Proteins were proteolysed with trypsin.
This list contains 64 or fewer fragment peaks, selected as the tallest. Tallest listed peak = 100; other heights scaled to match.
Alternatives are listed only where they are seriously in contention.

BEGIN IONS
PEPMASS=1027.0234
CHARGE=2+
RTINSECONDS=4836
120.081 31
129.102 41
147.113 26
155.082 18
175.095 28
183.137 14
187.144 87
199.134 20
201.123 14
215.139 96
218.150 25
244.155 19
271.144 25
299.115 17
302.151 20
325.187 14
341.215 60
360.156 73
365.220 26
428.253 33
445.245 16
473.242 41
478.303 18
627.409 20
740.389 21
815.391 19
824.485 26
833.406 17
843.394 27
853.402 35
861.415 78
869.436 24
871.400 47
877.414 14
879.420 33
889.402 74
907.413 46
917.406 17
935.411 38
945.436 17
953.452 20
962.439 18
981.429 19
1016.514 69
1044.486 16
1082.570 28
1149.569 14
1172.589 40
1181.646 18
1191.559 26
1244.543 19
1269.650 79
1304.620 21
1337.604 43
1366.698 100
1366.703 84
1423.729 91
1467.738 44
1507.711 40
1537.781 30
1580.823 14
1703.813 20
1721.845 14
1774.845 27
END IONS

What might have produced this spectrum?
- PFDLLGNDVEEPTVVSPPK | 99%

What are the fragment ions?
120.081 imm. F, 129.102 y1-18, 147.113 y1, 341.215 y3, 360.156 b3, 428.253 y4, 445.245 a4, 473.242 b4, 824.485 y8, 1082.570 y10, 1181.646 y11, 1467.738 y14, 1580.823 y15